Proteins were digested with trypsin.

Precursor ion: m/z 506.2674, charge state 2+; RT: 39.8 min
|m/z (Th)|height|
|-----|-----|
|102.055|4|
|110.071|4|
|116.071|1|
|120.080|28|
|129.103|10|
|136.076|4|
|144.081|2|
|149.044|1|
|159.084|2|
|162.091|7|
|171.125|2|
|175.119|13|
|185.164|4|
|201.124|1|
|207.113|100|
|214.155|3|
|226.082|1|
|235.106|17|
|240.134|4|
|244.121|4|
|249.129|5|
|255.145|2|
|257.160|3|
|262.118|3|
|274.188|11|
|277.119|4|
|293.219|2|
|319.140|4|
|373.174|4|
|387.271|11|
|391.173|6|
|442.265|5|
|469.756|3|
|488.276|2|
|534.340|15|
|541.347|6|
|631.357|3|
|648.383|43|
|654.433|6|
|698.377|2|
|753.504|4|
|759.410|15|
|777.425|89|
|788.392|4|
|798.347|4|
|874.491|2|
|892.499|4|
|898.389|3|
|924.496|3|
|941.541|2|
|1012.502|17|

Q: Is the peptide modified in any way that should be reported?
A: The answer is no.

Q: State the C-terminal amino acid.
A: Arginine, symbol R.

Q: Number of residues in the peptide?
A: It has 8 residues.

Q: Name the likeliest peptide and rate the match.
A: SFENFIVR (99%)

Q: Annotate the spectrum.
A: y1 +R at 175.12 | y2 +V at 274.19 | y3 +I at 387.27 | y4 +F at 534.34 | y5 +N at 648.38 | y6 +E at 777.43 | y7 +F at 924.50 | b2 +SF at 235.11 | y2-NH3 at 257.16 | y5-NH3 at 631.36 | y6-H2O at 759.41 | a2 at 207.11 | internal NF at 262.12 | internal FE at 277.12 | immonium E at 102.06 | immonium F at 120.08

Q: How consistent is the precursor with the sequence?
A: Against the calculated m/z of 506.2665, the error is +1.7 ppm.

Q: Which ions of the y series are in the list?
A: y1, y2, y3, y4, y5, y6 and y7.

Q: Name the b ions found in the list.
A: b2.